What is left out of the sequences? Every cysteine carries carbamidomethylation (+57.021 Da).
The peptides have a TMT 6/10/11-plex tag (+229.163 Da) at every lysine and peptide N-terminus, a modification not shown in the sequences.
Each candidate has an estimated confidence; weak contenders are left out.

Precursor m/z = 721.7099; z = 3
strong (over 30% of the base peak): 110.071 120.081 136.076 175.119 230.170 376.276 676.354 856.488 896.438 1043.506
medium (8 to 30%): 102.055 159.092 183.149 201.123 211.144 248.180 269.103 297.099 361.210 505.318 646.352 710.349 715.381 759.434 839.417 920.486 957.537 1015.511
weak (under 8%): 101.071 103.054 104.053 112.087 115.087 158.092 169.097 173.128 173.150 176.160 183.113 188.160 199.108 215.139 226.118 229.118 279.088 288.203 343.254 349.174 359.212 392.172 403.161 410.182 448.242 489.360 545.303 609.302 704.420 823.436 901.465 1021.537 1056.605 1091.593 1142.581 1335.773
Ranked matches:
1. MSLDYGFVTPLTSM(ox)SIR | 90%
Modified residues: oxidation on M14
Chemical formula: C93[13C]4H156N21[15N]O29S2
Precursor mass error: +5.7 ppm
Explained intensity: 74%
Bonds covered: 13 of 16
Species: Homo sapiens
Specificity: one end was not made by the enzyme
Stretches of unproven order: L3-D4, S13-S15
Ions assigned:
- y1, 175.119
- y2, 288.203
- y5, 609.302
- y6, 710.349
- y7, 823.436
- y8, 920.486
- y9, 1021.537
- b1, 361.210
- b2, 448.242
- b4, 676.354
- b5, 839.417
- b6, 896.438
- b7, 1043.506
- b8, 1142.581
- y1-NH3, 158.092
- y5-CH4SO, 545.303
- y6-CH4SO, 646.352
- y7-CH4SO, 759.434
- y8-CH4SO, 856.488
- y9-CH4SO, 957.537
- y10-CH4SO, 1056.605
- a7, 1015.511
- int SL-CO, 173.128
- int SL-H2O, 183.113
- int PL-CO, 183.149
- int TP, 199.108
- int SL, 201.123
- int PL, 211.144
- int LT, 215.139
- int LD, 229.118
- imm. M, 104.053
- imm. R-NH3, 112.087
- imm. F, 120.081
- imm. Y, 136.076
- intact tag, 230.170

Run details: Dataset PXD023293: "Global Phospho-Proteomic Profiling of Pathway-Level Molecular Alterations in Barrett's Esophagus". Organism of origin: Homo sapiens. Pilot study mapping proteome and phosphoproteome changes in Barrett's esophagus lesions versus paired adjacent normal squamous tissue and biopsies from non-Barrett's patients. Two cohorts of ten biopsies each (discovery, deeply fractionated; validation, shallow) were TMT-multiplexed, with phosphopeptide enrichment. Experimental condition: material: esophageal biopsy; multiplexed: Barrett's esophagus, paired adjacent normal and non-Barrett's control biopsies. Cleaved with trypsin. Mass spectrometer: Q Exactive HF-X. These are deconvoluted peaks, so an ion of higher charge, the precursor included, can appear at its 1+ m/z.